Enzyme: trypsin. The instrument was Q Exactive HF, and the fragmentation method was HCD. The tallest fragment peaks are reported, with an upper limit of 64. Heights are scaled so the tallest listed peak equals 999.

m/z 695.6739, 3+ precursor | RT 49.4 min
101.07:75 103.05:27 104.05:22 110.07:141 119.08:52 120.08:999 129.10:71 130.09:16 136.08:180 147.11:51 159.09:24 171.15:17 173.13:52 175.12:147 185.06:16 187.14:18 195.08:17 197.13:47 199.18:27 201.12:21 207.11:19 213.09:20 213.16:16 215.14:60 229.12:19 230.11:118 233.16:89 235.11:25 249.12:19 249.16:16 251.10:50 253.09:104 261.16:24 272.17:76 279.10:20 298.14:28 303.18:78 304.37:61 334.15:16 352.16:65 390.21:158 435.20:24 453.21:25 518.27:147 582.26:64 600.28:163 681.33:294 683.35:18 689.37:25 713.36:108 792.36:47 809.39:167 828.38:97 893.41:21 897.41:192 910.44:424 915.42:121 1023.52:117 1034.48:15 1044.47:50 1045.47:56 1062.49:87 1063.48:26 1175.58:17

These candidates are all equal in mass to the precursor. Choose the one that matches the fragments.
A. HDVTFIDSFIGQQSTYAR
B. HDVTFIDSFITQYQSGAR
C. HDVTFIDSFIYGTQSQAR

The answer is B. Compare the matched b and y ions: 12 for A, 17 for B and 12 for C.

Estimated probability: 0.99
Peak identities:
175.12,y1
303.18,y3
390.21,y4
518.27,y5
681.33,y6
809.39,y7
910.44,y8
1023.52,y9
253.09,b2
352.16,b3
453.21,b4
600.28,b5
713.36,b6
828.38,b7
915.42,b8
1062.49,b9
1175.58,b10
792.36,y7-17
893.41,y8-17
334.15,b3-18
435.20,b4-18
582.26,b5-18
897.41,b8-18
1044.47,b9-18
173.13,int. VT-28
187.14,int. IT-28
197.13,int. IT-18
201.12,int. VT
207.11,int. SF-28
215.14,int. IT
229.12,int. ID
230.11,int. TQ
233.16,int. FI-28
235.11,int. SF
249.12,int. TF
261.16,int. FI
101.07,imm. Q
110.07,imm. H
120.08,imm. F
136.08,imm. Y
1045.47,b9-18 isotope